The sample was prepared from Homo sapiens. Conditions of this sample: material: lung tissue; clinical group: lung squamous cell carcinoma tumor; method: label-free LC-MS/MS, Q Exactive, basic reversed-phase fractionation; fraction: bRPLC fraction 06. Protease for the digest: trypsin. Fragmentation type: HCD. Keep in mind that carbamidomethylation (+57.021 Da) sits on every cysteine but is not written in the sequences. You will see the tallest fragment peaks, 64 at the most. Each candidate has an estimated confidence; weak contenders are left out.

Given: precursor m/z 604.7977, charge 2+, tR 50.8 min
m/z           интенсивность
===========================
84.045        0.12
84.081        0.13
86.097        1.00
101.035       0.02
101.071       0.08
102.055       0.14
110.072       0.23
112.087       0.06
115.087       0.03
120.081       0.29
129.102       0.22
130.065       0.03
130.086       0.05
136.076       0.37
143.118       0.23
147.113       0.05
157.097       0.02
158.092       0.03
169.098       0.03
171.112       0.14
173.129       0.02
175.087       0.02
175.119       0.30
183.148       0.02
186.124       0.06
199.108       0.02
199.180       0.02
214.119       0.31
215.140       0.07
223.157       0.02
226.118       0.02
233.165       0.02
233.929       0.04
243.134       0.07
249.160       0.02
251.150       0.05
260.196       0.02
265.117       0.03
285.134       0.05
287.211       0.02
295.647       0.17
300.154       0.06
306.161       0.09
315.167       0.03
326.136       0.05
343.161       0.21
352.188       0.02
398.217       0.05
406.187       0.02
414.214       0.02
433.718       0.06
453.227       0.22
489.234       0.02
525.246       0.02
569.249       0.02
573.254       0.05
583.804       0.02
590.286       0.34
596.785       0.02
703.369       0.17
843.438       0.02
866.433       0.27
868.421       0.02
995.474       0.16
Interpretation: (carb)-GLEYLHFMR, almost certain, 99%
Molecular formula: C55H81N15O14S | Monoisotopic mass: 1207.5808 Da | Share of listed intensity explained: 77% | Measured neutral mass: 1207.581 Da
Fragment ions:
86.10: L/I immonium
136.08: Y immonium
590.29: y4
214.12: b2
175.12: y1
120.08: F immonium
866.43: y6
110.07: H immonium
453.23: y3
343.16: b3
295.65: y4 2+
703.37: y5
995.47: y7
102.06: E immonium
84.05: E-H2O immonium
306.16: y2
215.14: LE-CO internal
243.13: LE internal
112.09: R-NH3 immonium
186.12: a2
433.72: y6 2+
398.22: LHF internal
251.15: LH internal
285.13: HF internal
573.25: y4-NH3
315.17: a3
158.09: y1-NH3
414.21: YLH internal
223.16: LH-CO internal
489.23: y7-H2O 2+
101.04: b1
352.19: y5 2+